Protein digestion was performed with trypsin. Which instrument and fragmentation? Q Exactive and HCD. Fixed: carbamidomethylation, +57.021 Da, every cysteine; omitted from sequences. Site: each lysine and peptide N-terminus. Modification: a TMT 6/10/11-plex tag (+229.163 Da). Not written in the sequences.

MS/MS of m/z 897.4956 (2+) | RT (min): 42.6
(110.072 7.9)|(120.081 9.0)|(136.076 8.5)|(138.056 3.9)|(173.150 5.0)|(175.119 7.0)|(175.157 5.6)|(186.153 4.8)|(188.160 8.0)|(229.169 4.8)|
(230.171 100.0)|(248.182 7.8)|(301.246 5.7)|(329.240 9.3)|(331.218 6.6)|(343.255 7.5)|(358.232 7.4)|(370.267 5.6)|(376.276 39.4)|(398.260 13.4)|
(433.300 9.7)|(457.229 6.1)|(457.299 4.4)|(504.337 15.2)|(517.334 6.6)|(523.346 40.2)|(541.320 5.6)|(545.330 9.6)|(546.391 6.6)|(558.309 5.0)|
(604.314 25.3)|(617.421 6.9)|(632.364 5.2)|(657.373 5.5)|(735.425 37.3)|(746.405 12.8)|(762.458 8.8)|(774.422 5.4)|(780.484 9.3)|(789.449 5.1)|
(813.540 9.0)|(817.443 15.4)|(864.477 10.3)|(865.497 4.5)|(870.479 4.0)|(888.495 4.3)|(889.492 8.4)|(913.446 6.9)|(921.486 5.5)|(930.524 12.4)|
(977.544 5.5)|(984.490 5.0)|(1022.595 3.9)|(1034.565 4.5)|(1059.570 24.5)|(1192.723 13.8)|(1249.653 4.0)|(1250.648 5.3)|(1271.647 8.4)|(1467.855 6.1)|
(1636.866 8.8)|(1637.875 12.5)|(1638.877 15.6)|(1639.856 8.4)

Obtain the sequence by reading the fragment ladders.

Neutral mass 1792.977 Da (precursor m/z 897.4956, 2+).

y series, C-terminal end first, starting from the mass of water plus a proton (19.018):
y1 376.276: +357.258 = K(+229.16)
y2 523.346: +147.070 = F
y4 735.425: +212.079 = possibly D + P (order not shown)
y5 864.477: +129.052 = E
y6 977.544: +113.067 = L/I
y 1249.653: +272.109 = an unresolved gap
What is left from the last y ion to MH+: 544.33 = an unresolved gap

With a proton (1.007) as the starting point, the b ladder from the N-terminus reads:
b2 398.260: +397.253 = possibly A + P, after taking off the terminal +229.16 (order not shown)
b3 545.330: +147.070 = F
b4 632.364: +87.034 = S
b5 746.405: +114.041 = N
b6 817.443: +71.038 = A
b7 930.524: +113.081 = L/I
b8 1059.570: +129.046 = E
b10 1271.647: +212.077 = possibly D + P (order not shown)
Last b -> MH+ - H2O (whole peptide): 504.33 = possibly F + K(+229.16) (order not shown)

These singly charged ions give only part of the sequence: <gap 397.253>FSNALE<gap 212.077>FK. Each L may be isoleucine.

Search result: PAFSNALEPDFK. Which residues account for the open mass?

Gap 397.253 -> [TMT6plex]-PA (397.253)
Gap 212.077 -> PD (212.080)
Calculated mass 1792.977 Da; observed 1792.977 Da.

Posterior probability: 0.99
Assignments:
120.081,immonium F
230.171,cleaved tag
370.267,a2
376.276,y1
398.260,b2
517.334,a3
523.346,y2
545.330,b3
632.364,b4
735.425,y4
746.405,b5
789.449,a6
817.443,b6
864.477,y5
888.495,p-H2O²⁺
930.524,b7
977.544,y6
1059.570,b8
1249.653,y9
1250.648,y9+i
1271.647,b10